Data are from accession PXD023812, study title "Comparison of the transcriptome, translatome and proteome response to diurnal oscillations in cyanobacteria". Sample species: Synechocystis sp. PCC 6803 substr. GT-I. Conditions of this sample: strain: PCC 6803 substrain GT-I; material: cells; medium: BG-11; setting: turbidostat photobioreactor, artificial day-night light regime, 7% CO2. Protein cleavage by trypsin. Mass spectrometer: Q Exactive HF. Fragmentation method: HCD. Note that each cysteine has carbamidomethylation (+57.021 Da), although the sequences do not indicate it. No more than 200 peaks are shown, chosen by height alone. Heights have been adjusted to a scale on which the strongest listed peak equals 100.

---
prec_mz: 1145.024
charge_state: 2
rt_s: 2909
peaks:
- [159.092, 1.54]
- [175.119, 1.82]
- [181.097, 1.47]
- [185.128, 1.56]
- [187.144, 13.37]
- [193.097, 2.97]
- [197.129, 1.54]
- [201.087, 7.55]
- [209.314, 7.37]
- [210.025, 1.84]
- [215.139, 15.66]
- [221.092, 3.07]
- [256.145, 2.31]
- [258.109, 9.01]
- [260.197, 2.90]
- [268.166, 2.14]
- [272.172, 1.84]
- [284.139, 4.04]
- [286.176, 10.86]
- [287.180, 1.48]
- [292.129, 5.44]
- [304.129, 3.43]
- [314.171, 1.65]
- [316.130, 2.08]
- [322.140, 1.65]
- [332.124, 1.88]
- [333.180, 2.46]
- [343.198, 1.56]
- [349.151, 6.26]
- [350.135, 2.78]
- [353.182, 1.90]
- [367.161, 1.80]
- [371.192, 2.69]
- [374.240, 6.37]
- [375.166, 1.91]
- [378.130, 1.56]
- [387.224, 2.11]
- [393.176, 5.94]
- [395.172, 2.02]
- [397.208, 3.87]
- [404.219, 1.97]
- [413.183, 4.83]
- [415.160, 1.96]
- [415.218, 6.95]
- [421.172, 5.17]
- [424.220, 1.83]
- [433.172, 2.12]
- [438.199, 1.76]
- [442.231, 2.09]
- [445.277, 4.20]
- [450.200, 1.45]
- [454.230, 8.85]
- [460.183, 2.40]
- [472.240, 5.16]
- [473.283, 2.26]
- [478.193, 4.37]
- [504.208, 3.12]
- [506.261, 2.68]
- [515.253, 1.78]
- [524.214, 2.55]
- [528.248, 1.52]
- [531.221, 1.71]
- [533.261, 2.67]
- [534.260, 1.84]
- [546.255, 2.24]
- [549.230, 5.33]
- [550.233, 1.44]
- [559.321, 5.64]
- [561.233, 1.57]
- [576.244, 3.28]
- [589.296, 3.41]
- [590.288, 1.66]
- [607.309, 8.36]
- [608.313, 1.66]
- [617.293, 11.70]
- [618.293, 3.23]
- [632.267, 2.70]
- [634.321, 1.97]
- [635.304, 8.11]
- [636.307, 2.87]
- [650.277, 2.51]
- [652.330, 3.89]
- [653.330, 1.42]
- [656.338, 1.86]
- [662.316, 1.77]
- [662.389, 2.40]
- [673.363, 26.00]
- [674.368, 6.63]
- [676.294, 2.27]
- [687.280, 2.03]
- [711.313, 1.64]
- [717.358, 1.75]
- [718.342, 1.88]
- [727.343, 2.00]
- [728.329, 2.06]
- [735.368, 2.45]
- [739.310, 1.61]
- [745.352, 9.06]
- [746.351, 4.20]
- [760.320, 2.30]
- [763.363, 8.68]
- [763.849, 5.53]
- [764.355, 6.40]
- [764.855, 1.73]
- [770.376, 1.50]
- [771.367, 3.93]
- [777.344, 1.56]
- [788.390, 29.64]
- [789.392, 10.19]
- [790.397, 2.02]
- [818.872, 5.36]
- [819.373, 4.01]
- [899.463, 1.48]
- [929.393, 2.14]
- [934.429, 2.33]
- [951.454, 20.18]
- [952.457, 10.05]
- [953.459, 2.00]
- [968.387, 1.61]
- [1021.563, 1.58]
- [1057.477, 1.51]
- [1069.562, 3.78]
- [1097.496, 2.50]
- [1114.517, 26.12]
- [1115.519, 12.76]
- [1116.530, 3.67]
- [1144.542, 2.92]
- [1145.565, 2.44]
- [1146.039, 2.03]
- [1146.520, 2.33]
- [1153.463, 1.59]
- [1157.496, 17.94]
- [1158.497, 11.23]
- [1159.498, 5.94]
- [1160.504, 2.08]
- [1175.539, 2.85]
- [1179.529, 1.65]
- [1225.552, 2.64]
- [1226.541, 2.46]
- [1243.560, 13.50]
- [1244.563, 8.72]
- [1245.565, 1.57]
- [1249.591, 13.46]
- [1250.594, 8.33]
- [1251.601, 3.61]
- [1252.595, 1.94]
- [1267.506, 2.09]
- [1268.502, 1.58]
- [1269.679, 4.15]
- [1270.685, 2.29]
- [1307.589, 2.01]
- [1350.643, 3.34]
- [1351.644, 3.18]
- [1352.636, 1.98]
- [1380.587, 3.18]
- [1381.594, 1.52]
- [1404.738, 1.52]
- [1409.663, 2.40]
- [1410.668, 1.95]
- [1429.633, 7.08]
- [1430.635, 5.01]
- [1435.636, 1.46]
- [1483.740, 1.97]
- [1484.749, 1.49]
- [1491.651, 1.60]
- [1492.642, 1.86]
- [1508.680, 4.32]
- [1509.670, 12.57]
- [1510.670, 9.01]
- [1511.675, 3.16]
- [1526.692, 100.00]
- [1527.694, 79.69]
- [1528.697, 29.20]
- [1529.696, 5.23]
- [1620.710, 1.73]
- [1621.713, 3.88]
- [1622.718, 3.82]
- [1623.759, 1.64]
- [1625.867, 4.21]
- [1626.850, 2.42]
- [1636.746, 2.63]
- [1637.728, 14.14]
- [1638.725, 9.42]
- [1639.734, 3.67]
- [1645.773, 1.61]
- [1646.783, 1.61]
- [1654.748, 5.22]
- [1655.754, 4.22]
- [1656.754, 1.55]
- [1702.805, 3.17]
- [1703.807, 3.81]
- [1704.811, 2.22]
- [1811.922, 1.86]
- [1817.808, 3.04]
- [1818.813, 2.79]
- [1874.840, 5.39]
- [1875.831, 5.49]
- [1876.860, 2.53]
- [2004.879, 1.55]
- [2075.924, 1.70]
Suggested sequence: TLAEGYQPWEYYN(deam)NNANLK
Confidence: 95%
Other possibilities: TLAEGYQPWEYYNN(deam)NANLK - 5%
The site of the modification is ambiguous.
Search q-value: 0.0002 | From protein: Glycogen phosphorylase (glgP, P73511) | Measured neutral mass: 2288.033 Da | Residues whose order the peaks leave open: T1-L2, L18-K19
Explained peaks (best match): 260.197 [y2], 374.240 [y3], 445.277 [y4], 559.321 [y5], 673.363 [y6], 788.390 [y7], 951.454 [y8], 1114.517 [y9], 1243.560 [y10], 1429.633 [y11], 1526.692 [y12], 763.849 [y12²⁺], 1654.748 [y13], 1817.808 [y14], 1874.840 [y15], 215.139 [b2], 286.176 [b3], 415.218 [b4], 472.240 [b5], 635.304 [b6], 763.363 [b7], 1175.539 [b10], 656.338 [y6-NH3], 771.367 [y7-NH3], 934.429 [y8-NH3], 1097.496 [y9-NH3], 1225.552 [y10-H2O], 1226.541 [y10-NH3], 1508.680 [y12-H2O], 1509.670 [y12-NH3], 1636.746 [y13-H2O], 1637.728 [y13-NH3], 818.872 [y13-H2O²⁺], 197.129 [b2-H2O], 268.166 [b3-H2O], 397.208 [b4-H2O], 454.230 [b5-H2O], 617.293 [b6-H2O], 745.352 [b7-H2O], 187.144 [a2], 387.224 [a4], 607.309 [a6], 735.368 [a7], 185.128 [internal-LA], 193.097 [internal-GY-CO], 201.087 [internal-AE], 221.092 [internal-GY], 256.145 [internal-PW-CO], 258.109 [internal-AEG], 284.139 [internal-PW], 292.129 [internal-YQ], 314.171 [internal-LAE], 316.130 [internal-WE], 332.124 [internal-EGY-H2O], 349.151 [internal-GYQ], 350.135 [internal-EGY], 371.192 [internal-LAEG], 395.172 [internal-PWE-H2O], 413.183 [internal-PWE], 415.160 [internal-N(deam)NNA], 421.172 [internal-AEGY], 478.193 [internal-EGYQ], 576.244 [internal-PWEY], 739.310 [internal-PWEYY], 159.092 [imm. W], 287.180 [b3 M+1], 608.313 [a6 M+1], 618.293 [b6-H2O M+1], 636.307 [b6 M+1], 674.368 [y6 M+1], 746.351 [b7-H2O M+1], 764.355 [y12²⁺ M+1], 764.855 [y12²⁺ M+2], 789.392 [y7 M+1], 790.397 [y7 M+2], 819.373 [y13-H2O²⁺ M+1], 952.457 [y8 M+1], 953.459 [y8 M+2], 1115.519 [y9 M+1], 1116.530 [y9 M+2], 1244.563 [y10 M+1], 1245.565 [y10 M+2], 1430.635 [y11 M+1], 1510.670 [y12-NH3 M+1], 1511.675 [y12-NH3 M+2], 1527.694 [y12 M+1], 1528.697 [y12 M+2], 1529.696 [y12 M+3], 1638.725 [y13-NH3 M+1], 1639.734 [y13-NH3 M+2], 1655.754 [y13 M+1], 1656.754 [y13 M+2], 1818.813 [y14 M+1], 1875.831 [y15 M+1]